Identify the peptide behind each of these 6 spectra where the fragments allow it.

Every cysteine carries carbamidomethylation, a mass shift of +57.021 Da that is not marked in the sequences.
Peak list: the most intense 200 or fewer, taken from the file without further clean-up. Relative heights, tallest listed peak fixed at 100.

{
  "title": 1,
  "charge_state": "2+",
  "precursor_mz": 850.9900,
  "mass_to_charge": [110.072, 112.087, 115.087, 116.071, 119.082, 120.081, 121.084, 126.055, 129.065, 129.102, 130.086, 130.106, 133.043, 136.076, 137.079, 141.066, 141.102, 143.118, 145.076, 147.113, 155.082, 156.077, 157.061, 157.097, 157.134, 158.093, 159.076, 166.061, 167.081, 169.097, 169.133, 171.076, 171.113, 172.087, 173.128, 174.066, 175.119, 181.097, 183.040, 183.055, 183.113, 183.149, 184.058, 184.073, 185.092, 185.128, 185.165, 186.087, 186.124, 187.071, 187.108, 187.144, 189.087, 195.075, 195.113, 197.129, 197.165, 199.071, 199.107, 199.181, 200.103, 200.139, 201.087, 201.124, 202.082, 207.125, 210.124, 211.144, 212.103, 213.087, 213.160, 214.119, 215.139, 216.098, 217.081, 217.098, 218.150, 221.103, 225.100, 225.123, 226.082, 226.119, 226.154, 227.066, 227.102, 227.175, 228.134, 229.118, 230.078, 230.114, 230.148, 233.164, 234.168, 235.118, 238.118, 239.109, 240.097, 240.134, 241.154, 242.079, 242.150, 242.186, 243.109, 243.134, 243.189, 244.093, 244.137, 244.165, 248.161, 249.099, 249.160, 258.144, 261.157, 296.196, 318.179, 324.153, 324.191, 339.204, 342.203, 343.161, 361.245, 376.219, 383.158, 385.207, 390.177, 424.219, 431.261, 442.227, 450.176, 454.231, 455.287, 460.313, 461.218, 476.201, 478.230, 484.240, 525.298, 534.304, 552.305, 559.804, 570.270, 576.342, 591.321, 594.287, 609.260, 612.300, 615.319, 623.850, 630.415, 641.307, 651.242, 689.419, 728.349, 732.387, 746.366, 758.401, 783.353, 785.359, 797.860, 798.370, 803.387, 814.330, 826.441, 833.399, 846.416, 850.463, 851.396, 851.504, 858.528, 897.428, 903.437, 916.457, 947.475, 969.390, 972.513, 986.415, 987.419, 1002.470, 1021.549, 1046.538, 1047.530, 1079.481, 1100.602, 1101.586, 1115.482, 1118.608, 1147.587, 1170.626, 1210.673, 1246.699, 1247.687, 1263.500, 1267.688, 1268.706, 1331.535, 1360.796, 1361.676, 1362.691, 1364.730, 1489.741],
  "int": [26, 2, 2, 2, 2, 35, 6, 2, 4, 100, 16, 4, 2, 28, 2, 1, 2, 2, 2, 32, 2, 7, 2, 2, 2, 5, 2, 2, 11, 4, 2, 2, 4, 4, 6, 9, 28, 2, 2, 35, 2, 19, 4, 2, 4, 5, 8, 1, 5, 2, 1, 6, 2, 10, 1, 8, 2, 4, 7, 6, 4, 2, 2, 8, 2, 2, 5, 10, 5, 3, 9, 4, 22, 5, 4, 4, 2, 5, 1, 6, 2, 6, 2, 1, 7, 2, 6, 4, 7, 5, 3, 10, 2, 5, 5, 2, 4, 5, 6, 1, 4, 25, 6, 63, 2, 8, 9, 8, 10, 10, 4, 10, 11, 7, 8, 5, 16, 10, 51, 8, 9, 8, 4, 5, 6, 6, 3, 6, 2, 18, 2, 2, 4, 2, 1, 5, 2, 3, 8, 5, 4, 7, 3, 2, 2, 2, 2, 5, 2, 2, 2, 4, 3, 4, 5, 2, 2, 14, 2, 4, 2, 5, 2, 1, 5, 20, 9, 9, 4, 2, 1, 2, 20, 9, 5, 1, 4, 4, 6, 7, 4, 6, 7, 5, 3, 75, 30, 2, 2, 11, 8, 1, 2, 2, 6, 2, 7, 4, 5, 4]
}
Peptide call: ELVLKPSGTSLSLTQK (99%)
Formula: C75H133N19O25; Matched intensity: 33%; Bond coverage: 9 of 15; Protein: GPI transamidase component PIG-T (LOC126911522, A0A2H1VA38); Precursor neutral mass: 1699.965 Da; Order not shown by the fragments: E1-L2, S7-S10, S12-L13, T14-Q15
Annotation:
- y1-H2O, 129.102
- y11, 1118.608
- b2, 243.134
- b3, 342.203
- y1, 147.113
- a2, 215.139
- b3-H2O, 324.191
- y1-NH3, 130.086
- y12, 1246.699
- y2-NH3, 258.144
- b2 iso1, 244.137
- y3, 376.219
- PSGT internal, 343.161
- y5, 576.342
- y11-H2O, 1100.602
- b2-H2O, 225.123
- y10, 1021.549
- y11-NH3, 1101.586
- y12++, 623.850
- y11++, 559.804
- y1-H2O iso1, 130.106
- y6, 689.419
- b4, 455.287

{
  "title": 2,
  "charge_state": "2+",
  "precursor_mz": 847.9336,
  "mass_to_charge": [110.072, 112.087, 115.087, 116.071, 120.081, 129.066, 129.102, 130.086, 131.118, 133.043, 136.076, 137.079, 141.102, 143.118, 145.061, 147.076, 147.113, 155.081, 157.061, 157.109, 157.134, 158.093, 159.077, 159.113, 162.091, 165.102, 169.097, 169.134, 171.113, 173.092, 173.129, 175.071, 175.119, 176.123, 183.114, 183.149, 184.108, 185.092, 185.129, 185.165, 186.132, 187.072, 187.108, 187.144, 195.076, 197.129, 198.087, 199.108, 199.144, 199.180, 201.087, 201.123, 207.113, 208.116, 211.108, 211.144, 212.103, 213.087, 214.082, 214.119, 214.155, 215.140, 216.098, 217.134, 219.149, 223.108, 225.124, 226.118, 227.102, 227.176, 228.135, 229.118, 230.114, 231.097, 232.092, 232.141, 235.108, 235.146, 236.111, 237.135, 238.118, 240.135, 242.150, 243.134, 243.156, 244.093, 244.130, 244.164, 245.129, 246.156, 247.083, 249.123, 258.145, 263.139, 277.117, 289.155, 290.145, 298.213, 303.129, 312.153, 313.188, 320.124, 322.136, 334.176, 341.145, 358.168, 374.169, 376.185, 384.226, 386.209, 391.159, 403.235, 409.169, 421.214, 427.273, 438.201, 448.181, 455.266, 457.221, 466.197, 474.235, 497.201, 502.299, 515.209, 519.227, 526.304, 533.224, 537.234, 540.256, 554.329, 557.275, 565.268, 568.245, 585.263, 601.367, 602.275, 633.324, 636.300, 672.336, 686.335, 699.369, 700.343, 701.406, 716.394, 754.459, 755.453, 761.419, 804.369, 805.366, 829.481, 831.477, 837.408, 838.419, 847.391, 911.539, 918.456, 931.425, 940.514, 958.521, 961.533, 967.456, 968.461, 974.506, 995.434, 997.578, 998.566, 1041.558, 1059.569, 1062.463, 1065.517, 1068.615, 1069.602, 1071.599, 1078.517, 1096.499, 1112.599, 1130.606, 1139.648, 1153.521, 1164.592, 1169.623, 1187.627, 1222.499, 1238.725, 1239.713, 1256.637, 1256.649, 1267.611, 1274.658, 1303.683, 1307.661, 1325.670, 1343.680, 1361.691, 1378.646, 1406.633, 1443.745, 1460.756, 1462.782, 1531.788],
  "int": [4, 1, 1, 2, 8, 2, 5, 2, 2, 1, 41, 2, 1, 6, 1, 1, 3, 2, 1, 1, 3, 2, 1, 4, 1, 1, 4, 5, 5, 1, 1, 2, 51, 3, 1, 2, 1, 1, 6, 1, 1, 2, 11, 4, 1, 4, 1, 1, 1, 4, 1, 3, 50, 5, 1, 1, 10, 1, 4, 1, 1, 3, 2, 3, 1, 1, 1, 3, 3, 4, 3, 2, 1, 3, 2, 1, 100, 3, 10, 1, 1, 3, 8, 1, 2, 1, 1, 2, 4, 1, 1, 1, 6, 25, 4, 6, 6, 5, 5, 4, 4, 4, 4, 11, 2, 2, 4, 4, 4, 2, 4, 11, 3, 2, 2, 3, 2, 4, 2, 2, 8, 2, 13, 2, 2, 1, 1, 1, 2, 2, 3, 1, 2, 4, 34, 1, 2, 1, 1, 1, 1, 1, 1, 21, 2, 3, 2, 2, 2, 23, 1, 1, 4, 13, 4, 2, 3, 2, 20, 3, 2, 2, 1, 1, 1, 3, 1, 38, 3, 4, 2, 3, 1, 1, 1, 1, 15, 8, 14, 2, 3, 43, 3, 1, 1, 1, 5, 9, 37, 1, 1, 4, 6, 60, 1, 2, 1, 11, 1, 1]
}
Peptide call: YAVSSGATEIDVVLDR (99%)
Formula: C73H119N19O27; Matched intensity: 65%; Bond coverage: 14 of 15; Precursor neutral mass: 1693.853 Da; Order not shown by the fragments: V13-L14
Annotation:
- b2, 235.108
- y13, 1361.691
- y1, 175.119
- a2, 207.113
- y11, 1187.627
- imm Y, 136.076
- y9, 1059.569
- y12, 1274.658
- y5, 601.367
- y7, 829.481
- y6, 716.394
- y8, 958.521
- y10, 1130.606
- y4, 502.299
- y14, 1460.756
- VS internal, 187.108
- b3, 334.176
- b2 iso1, 236.111
- GAT-H2O internal, 212.103
- y13-H2O, 1343.680
- AVS internal, 258.145
- y2, 290.145
- AV-CO internal, 143.118
- SSGA internal, 303.129
- AV internal, 171.113
- a2 iso1, 208.116
- y12-H2O, 1256.649
- VS-CO internal, 159.113
- VS-H2O internal, 169.097
- SSG-H2O internal, 214.082
- y11-H2O, 1169.623
- EI-CO internal, 215.140
- ID-CO internal, 201.123
- AVS-H2O internal, 240.135
- y1 iso1, 176.123
- TE internal, 231.097
- SSG internal, 232.092
- imm Y iso1, 137.079
- y1-NH3, 158.093
- SGA internal, 216.098
- y8-H2O, 940.514
- AT-H2O internal, 155.081
- SS internal, 175.071
- GA internal, 129.066
- ID internal, 229.118
- SGA-H2O internal, 198.087
- TE-H2O internal, 213.087
- SS-H2O internal, 157.061
- y15, 1531.788
- SS-CO internal, 147.076
- AT internal, 173.092
- EI internal, 243.134
- imm R-NH3, 112.087
- y6-NH3, 699.369
- EI-H2O internal, 225.124
- y14-NH3, 1443.745
- SG internal, 145.061
- GAT internal, 230.114
- y1-H2O, 157.109
- b7, 636.300
- y10-H2O, 1112.599
- y9-H2O, 1041.558
- VV internal, 199.144

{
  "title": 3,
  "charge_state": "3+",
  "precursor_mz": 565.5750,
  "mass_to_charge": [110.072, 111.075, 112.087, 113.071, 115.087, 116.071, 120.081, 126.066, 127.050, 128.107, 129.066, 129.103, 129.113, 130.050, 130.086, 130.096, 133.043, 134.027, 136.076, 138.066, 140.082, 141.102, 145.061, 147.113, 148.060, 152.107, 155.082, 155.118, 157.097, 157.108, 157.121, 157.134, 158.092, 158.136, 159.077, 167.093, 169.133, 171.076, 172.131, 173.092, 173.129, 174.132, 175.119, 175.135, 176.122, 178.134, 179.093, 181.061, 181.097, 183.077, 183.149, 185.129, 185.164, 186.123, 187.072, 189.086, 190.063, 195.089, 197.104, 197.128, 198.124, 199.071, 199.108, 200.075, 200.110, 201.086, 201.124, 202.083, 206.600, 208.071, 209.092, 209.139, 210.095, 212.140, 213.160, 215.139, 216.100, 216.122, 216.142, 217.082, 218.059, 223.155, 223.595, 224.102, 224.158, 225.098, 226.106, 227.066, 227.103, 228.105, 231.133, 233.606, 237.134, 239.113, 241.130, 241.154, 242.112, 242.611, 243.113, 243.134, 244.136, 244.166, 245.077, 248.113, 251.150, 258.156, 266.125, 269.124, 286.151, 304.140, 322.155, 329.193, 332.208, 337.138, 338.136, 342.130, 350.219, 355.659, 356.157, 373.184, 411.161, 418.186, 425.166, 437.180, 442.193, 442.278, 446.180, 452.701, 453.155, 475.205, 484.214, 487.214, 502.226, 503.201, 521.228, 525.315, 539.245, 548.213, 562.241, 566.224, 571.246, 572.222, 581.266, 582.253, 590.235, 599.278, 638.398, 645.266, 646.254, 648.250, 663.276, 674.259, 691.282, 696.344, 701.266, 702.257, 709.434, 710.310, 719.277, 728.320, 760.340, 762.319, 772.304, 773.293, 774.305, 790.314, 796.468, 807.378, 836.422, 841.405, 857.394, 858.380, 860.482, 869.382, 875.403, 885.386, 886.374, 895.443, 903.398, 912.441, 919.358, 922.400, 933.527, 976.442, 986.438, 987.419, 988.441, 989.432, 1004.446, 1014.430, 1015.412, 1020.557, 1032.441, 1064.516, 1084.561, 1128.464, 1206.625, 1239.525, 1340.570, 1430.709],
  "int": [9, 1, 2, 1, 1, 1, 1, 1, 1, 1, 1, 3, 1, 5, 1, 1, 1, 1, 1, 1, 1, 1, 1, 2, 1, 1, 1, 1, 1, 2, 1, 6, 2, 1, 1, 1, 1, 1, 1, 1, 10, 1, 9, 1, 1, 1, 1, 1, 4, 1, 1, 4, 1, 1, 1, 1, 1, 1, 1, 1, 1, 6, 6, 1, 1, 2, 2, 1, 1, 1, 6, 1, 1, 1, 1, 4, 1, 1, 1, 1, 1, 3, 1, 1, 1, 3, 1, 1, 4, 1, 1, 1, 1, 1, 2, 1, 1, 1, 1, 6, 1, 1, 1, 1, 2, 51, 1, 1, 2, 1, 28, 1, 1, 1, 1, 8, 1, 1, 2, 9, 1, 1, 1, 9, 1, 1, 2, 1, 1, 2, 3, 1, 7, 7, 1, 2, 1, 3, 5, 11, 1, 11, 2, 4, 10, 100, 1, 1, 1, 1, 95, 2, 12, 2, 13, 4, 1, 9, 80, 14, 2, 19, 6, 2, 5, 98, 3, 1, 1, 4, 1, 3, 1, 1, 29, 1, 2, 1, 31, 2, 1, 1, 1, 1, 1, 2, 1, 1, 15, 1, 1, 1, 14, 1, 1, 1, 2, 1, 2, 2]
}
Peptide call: RECGSEALEPEDM[Oxidation]R (99%)
Formula: C65H107N21O28S2; Matched intensity: 83%; Bond coverage: 11 of 13; Precursor neutral mass: 1693.703 Da; Order not shown by the fragments: R1-E2, P10-E11
Annotation:
- y5-CH4SO, 599.278
- b7, 790.314
- y5, 663.276
- b6, 719.277
- a2, 258.156
- b8, 903.398
- a8, 875.403
- y2, 322.155
- a7, 762.319
- a9, 1004.446
- b9, 1032.441
- y6-CH4SO, 728.320
- b6-H2O, 701.266
- a6, 691.282
- b5-H2O, 572.222
- b5, 590.235
- y3-CH4SO, 373.184
- y3, 437.180
- y1, 175.119
- PED internal, 342.130
- b4, 503.201
- y4-CH4SO, 502.226
- b7-H2O, 772.304
- SE-H2O internal, 199.071
- LE internal, 243.134
- EP-CO internal, 199.108
- AL-CO internal, 157.134
- EP-H2O internal, 209.092
- y6-H2O, 774.305
- a5, 562.241
- y7-CH4SO, 841.405
- EP internal, 227.103
- b6-NH3, 702.257
- AL internal, 185.129
- LE-CO internal, 215.139
- y4-H2O, 548.213
- b8-NH3, 886.374
- b7-NH3, 773.293
- b2, 286.151
- imm R-NH3, 112.087
- y1-H2O, 157.108
- b3, 446.180
- y1-NH3, 158.092
- a4, 475.205
- y8-CH4SO, 912.441
- EA internal, 201.086
- y5-NH3, 646.254
- SE internal, 217.082
- b9-NH3, 1015.412
- b2-NH3, 269.124
- b8-H2O, 885.386
- y5-H2O, 645.266
- a3, 418.186
- GS internal, 145.061
- EA-CO internal, 173.092
- GS-H2O internal, 127.050
- LE internal iso1, 244.136
- ED internal, 245.077
- EP-H2O internal iso1, 210.095
- a1, 129.113
- ED-H2O internal, 227.066
- EP internal iso1, 228.105
- EA-H2O internal, 183.077
- SE-H2O internal iso1, 200.075
- b3++, 223.595
- AL-CO internal iso1, 158.136
- imm C(cam), 133.043
- b9-H2O, 1014.430
- CG internal, 218.059
- y8, 976.442
- LE-CO internal iso1, 216.142
- y1 iso1, 176.122
- SE-CO internal, 189.086
- EP-CO internal iso1, 200.110
- CG-CO internal, 190.063

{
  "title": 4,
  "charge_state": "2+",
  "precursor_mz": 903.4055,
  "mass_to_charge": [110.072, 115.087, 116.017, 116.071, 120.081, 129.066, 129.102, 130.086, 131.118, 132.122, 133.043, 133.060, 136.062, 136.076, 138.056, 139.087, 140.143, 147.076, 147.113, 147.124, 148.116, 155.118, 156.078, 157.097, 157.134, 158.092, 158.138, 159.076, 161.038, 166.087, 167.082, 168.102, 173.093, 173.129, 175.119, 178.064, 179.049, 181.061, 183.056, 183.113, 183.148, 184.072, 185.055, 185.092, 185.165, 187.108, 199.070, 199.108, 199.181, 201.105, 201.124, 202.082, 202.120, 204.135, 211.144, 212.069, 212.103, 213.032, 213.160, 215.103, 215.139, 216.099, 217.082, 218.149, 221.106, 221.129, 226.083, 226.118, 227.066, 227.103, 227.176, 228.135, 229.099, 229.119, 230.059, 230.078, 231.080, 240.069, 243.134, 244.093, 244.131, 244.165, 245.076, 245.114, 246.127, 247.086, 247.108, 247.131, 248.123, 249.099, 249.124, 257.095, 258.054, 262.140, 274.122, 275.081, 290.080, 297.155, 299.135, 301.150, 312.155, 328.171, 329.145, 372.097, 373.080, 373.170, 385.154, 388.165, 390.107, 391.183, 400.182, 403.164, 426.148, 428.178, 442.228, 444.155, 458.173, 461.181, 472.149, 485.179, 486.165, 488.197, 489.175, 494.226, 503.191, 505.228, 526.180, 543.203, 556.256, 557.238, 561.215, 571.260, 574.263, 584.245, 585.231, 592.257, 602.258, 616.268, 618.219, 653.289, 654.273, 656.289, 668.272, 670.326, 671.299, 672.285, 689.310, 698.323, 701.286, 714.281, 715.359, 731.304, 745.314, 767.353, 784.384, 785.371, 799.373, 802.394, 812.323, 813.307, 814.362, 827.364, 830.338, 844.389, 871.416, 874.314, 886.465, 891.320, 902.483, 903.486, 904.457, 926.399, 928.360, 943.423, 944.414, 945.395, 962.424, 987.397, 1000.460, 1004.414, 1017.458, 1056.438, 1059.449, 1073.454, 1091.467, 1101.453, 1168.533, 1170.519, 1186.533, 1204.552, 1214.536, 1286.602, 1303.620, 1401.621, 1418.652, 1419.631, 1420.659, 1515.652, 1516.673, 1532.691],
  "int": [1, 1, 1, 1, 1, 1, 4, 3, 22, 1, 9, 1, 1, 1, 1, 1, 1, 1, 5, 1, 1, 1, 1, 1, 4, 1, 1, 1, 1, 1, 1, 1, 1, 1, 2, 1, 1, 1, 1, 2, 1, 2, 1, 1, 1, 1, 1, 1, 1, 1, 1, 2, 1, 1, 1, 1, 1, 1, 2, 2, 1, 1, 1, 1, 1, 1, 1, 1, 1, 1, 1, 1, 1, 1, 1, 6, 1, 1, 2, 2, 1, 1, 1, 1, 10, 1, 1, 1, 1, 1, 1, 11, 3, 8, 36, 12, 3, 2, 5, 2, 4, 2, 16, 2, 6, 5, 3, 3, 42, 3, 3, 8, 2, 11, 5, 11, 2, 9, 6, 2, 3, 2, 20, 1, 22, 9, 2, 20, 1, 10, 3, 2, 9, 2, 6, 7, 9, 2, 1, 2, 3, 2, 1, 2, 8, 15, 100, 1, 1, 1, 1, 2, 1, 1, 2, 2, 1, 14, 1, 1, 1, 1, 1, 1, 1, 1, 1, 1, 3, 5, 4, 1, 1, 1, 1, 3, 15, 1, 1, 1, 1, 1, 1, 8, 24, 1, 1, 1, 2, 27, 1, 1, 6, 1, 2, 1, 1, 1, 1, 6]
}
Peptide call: ICNDVIECLPSNEDK (99%)
Formula: C73H120N20O29S2; Matched intensity: 76%; Bond coverage: 13 of 14; Precursor neutral mass: 1804.796 Da; Order not shown by the fragments: I1-C2
Annotation:
- y6, 689.310
- CND internal, 390.107
- b2, 274.122
- y10, 1204.552
- y9, 1091.467
- b4, 503.191
- CNDV internal, 489.175
- PSNED internal, 543.203
- NDV internal, 329.145
- y6-NH3, 672.285
- y8, 962.424
- y7, 802.394
- CN internal, 275.081
- PSNE internal, 428.178
- a2, 246.127
- b5, 602.258
- imm C(cam), 133.043
- a5, 574.263
- y4, 505.228
- y9-H2O, 1073.454
- IEC internal, 403.164
- y2, 262.140
- y6-H2O, 671.299
- y5, 592.257
- y11, 1303.620
- ND internal, 230.078
- y13, 1532.691
- b5-NH3, 585.231
- NDVI internal, 442.228
- y3-H2O, 373.170
- PSN internal, 299.135
- y1, 147.113
- y1-H2O, 129.102
- b3, 388.165
- y3, 391.183
- y8-NH3, 945.395
- b4-NH3, 486.165
- IEC-H2O internal, 385.154
- y1-NH3, 130.086
- EC internal, 290.080
- NE internal, 244.093
- IE internal, 243.134
- y7-NH3, 785.371
- y4-NH3, 488.197
- y10-H2O, 1186.533
- SN-H2O internal, 184.072
- y12, 1418.652
- SN internal, 202.082
- b5-H2O, 584.245
- b4-H2O, 485.179
- DV internal, 215.103
- VI internal, 213.160
- y7-H2O, 784.384
- PS internal, 185.092
- y2-H2O, 244.131
- VI-CO internal, 185.165
- b6-NH3, 698.323
- LP-CO internal, 183.148
- a2 iso1, 247.131
- DV-CO internal, 187.108
- PS-CO internal, 157.097
- y13-NH3, 1515.652
- NE-H2O internal, 226.083
- y8-H2O, 944.414
- b7-NH3, 827.364
- b7, 844.389
- y11-NH3, 1286.602
- LP internal, 211.144
- b8, 1004.414
- PS-H2O internal, 167.082
- ED-CO internal, 217.082
- IE-CO internal, 215.139
- NE-CO internal, 216.099
- y1 iso1, 148.116
- CN-CO internal, 247.086
- ND internal iso1, 231.080
- b8-NH3, 987.397
- ED-H2O internal, 227.066
- y2-NH3, 245.114
- ED internal, 245.076
- y12-NH3, 1401.621

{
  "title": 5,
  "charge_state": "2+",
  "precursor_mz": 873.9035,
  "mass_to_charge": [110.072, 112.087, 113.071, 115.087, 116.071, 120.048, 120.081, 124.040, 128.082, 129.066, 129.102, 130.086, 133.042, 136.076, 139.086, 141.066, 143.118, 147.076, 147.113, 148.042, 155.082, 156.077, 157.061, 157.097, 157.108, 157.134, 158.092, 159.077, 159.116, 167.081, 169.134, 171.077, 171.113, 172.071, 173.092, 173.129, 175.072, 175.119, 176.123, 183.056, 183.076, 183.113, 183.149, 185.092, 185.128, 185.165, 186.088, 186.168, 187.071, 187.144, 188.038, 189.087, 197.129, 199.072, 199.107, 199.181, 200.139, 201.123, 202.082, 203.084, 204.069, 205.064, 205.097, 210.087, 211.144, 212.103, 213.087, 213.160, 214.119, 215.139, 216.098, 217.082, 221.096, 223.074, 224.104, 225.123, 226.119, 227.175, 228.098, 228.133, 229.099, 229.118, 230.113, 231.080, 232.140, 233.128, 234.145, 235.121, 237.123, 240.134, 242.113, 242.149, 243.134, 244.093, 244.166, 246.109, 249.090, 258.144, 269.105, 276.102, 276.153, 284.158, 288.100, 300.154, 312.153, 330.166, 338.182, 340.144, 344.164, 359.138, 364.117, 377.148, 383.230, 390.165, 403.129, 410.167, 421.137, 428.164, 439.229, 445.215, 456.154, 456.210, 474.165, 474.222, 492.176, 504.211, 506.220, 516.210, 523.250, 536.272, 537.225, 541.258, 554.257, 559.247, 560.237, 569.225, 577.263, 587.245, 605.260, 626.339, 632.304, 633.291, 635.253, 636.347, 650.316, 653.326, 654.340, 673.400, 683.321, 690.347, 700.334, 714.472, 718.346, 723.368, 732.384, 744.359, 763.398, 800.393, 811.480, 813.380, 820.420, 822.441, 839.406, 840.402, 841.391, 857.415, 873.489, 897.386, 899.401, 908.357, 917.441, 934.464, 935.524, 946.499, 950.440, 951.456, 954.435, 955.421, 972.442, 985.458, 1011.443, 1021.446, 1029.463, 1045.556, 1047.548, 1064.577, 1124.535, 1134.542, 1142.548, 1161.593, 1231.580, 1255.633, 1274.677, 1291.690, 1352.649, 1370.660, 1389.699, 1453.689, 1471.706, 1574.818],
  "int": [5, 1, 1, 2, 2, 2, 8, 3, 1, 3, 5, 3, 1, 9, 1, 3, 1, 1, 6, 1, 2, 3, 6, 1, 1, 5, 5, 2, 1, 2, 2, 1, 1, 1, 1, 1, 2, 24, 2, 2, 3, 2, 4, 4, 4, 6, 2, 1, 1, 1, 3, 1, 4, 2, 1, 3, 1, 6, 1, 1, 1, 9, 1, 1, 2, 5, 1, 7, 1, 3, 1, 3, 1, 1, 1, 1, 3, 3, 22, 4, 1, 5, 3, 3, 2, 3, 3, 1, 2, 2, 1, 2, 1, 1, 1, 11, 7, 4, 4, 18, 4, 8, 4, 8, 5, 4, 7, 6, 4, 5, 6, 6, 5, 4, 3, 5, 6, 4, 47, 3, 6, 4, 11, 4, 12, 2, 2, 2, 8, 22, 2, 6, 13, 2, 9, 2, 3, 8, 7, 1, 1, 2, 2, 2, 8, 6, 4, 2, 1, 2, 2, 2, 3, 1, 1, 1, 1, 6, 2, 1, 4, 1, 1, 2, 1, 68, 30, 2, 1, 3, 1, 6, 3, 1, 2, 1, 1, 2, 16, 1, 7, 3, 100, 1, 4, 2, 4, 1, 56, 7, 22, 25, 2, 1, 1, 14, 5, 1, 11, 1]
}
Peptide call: AGM[Oxidation]TDLLGDGFVDTYR (99%)
Formula: C75H115N19O27S; Matched intensity: 56%; Bond coverage: 14 of 15; Precursor neutral mass: 1745.792 Da; Order not shown by the fragments: A1-G2
Annotation:
- y9, 1029.463
- y7, 857.415
- y10, 1142.548
- y3, 439.229
- y11, 1255.633
- y1, 175.119
- b3, 276.102
- y8, 972.442
- y12, 1370.660
- y4, 554.257
- b5, 492.176
- b5-H2O, 474.165
- y13, 1471.706
- GM[Oxidation] internal, 205.064
- imm Y, 136.076
- b6-H2O, 587.245
- imm F, 120.081
- y2, 338.182
- b6, 605.260
- M[Oxidation]T internal, 249.090
- b6-CH4SO, 541.258
- M[Oxidation]TD internal, 364.117
- y5, 653.326
- y6, 800.393
- DL-CO internal, 201.123
- GM[Oxidation]TD internal, 421.137
- b4, 377.148
- TDL-H2O internal, 312.153
- DL internal, 229.118
- b3-CH4SO, 212.103
- b4-H2O, 359.138
- y1-NH3, 158.092
- TDL internal, 330.166
- y10-H2O, 1124.535
- M[Oxidation]T-H2O internal, 231.080
- b2, 129.066
- b7, 718.346
- LL-CO internal, 199.181
- LL internal, 227.175
- a6, 577.263
- TD internal, 217.082
- b7-H2O, 700.334
- y4-NH3, 537.225
- y8-NH3, 955.421
- y1 iso1, 176.123
- TD-H2O internal, 199.072
- a7, 690.347
- M[Oxidation]T-CO internal, 221.096
- imm R-NH3, 112.087
- LG internal, 171.113
- LG-CO internal, 143.118
- GF internal, 205.097
- y1-H2O, 157.108
- y13-H2O, 1453.689
- TD-CO internal, 189.087
- y12-H2O, 1352.649
- y7-H2O, 839.406
- y8-H2O, 954.435

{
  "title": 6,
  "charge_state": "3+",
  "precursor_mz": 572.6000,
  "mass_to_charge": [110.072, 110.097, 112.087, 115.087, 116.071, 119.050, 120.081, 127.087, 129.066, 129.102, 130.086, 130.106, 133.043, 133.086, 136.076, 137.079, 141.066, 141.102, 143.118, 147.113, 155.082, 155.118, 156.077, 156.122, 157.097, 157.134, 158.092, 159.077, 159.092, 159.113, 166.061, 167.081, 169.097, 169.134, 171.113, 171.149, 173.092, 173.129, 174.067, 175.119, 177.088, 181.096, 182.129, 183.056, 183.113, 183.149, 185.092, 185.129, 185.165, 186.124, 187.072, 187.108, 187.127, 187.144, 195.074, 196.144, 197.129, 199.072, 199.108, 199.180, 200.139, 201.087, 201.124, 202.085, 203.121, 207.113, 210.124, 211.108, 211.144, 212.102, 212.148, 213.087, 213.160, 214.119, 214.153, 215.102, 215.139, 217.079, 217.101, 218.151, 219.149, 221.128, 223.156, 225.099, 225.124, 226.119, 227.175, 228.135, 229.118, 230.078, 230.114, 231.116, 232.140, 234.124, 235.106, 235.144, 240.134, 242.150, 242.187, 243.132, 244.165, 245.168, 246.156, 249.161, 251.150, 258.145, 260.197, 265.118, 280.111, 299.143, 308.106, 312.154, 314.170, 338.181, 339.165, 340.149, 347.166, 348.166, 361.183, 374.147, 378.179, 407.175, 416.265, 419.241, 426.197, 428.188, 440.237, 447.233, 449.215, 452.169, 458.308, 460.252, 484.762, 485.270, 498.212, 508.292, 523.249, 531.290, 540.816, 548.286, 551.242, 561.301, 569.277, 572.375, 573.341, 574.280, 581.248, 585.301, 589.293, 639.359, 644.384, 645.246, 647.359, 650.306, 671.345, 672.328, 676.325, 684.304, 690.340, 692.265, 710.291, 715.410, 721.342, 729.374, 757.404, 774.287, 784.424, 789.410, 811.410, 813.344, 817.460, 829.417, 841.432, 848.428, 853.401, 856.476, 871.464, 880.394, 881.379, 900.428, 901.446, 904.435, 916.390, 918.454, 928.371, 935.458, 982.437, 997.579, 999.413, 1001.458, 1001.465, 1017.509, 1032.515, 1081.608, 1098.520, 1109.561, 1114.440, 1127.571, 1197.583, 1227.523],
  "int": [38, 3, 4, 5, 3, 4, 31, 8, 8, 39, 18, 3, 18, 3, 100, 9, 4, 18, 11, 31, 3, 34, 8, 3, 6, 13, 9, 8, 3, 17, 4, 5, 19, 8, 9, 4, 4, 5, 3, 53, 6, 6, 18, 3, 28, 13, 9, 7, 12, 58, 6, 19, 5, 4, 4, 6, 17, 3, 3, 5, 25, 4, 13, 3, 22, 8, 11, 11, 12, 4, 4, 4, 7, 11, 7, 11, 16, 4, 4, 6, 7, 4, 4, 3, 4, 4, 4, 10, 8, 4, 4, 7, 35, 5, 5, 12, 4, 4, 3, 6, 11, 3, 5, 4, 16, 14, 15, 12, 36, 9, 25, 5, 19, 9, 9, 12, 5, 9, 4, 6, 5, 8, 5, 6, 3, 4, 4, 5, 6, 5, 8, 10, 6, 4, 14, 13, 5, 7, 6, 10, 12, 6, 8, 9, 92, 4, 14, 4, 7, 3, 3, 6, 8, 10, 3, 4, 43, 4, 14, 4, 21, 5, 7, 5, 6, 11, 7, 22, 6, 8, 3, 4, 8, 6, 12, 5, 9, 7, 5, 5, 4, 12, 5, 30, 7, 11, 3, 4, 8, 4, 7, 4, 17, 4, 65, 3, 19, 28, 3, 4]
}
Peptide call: LHSVAYTGLEM[Oxidation]CYR (50%)
Precursor neutral mass: 1714.778 Da
Annotation:
- imm Y, 136.076
- y1, 175.119
- imm H, 110.072
- y5-CH4SO, 710.291
- imm C(cam), 133.043
- b2, 251.150
- y4-CH4SO, 581.248
- y3, 498.212
- b5, 508.292
- b4-H2O++, 210.124
- y5, 774.287
- imm Y iso1, 137.079
- b3, 338.181
- y1-NH3, 158.092
- y7-CH4SO, 880.394
- b8-H2O, 811.410
- y4, 645.246
- b4-H2O, 419.241
- b8, 829.417
- a2, 223.156
- imm R-NH3, 112.087
- b6, 671.345

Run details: The study's record names Spodoptera frugiperda and Trichoplusia ni. The peptides result from digestion with trypsin. The peak lists were processed by MaxQuant, which moves fragments of known charge to their 1+ m/z.